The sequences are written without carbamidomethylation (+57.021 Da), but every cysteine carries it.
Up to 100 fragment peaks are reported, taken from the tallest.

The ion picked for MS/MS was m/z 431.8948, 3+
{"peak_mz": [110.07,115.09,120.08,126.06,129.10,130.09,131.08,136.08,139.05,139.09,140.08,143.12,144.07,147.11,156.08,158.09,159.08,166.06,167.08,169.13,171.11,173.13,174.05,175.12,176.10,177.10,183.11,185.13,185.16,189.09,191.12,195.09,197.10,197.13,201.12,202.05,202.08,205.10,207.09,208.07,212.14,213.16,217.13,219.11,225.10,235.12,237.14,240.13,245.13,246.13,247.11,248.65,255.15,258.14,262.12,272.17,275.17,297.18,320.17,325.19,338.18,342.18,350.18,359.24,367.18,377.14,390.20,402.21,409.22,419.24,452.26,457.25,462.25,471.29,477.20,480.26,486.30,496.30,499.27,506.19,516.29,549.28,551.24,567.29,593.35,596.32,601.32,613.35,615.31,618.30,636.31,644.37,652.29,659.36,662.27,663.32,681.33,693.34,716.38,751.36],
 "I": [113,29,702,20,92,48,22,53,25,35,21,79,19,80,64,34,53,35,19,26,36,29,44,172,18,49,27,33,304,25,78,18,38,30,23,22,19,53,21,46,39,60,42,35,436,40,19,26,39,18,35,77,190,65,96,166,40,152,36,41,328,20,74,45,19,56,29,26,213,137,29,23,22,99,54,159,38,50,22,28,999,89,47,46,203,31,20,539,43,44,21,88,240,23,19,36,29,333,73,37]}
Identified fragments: H immonium = 110.07, F immonium = 120.08, internal-AS-CO = 131.08, y_1-NH3 = 158.09, internal-AS = 159.08, y_1 = 175.12, internal-LA = 185.13, a_2 = 197.10, internal-SN = 202.08, b_2-H2O = 207.09, internal-PF-CO = 217.13, b_2 = 225.10, internal-PF = 245.13, y_2-NH3 = 255.15, y_2 = 272.17, b_3-H2O = 320.17, b_3 = 338.18, internal-PPF = 342.18, y_3-NH3 = 402.21, b_4 = 409.22, y_3 = 419.24, a_5 = 452.26, b_5-H2O = 462.25, b_5 = 480.26, y_4-NH3 = 499.27, y_4 = 516.29, b_6-H2O = 549.28, b_6 = 567.29, y_5-NH3 = 596.32, y_5 = 613.35, b_7-H2O = 663.32, b_7 = 681.33
Candidates:
1. SHLAASNPPFPR (confidence 0.99)
Elemental formula: C58H88N18O16; Monoisotopic mass: 1292.6626 Da; Share of listed intensity explained: 55%; Bond coverage: 10 of 11; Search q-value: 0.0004; Measured neutral mass: 1292.663 Da

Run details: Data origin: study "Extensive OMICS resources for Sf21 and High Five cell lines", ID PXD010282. Species in the dataset: Spodoptera frugiperda and Trichoplusia ni. Experimental condition: strain: Sf21; material: cells; extract: tryptic peptides, high pH reversed-phase prefractionated; method: MaxQuant Andromeda peak list, HCD FTMS. Proteins were subjected to digestion with trypsin. Peaks come from MaxQuant's processed lists, in which most multiply charged fragments are given as 1+.